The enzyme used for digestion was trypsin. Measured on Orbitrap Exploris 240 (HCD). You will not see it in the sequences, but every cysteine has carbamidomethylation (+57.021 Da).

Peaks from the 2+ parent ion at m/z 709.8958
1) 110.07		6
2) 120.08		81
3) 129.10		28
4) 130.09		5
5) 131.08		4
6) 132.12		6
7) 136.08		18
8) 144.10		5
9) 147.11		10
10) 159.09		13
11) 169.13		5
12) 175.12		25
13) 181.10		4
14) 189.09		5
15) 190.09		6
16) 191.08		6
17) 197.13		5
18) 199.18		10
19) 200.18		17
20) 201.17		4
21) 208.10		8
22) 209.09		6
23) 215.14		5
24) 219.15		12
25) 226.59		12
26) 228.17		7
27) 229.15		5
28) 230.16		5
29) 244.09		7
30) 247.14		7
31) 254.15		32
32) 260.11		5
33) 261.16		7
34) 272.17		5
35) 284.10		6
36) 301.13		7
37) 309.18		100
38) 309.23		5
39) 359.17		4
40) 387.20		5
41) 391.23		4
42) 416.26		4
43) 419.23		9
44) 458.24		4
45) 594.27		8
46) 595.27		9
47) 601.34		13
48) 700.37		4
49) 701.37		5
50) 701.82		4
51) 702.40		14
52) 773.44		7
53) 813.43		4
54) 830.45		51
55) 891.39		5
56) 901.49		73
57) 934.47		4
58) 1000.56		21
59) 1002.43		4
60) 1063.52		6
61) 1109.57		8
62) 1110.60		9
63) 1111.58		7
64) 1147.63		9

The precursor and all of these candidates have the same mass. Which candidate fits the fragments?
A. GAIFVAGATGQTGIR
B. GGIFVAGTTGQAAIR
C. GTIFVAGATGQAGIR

The peptide is GTIFVAGATGQAGIR (C). Matched b and y ions per candidate: 1 for A, 1 for B and 11 for C.

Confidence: almost certain, 99%
Peak assignments: 120.08 = immonium F; 901.49 = y10; 830.45 = y9; 254.15 = b3-H2O; 175.12 = y1; 1000.56 = y11; 702.40 = y7; 601.34 = y6; 219.15 = int. FV-CO; 419.23 = b4; 1147.63 = y12; 261.16 = int. IF; 247.14 = int. FV; 773.44 = y8; 272.17 = b3; 701.37 = prec-NH3^2; 215.14 = int. TI; 197.13 = int. TI-H2O; 813.43 = y9-NH3; 391.23 = a4; 131.08 = a2; 416.26 = y4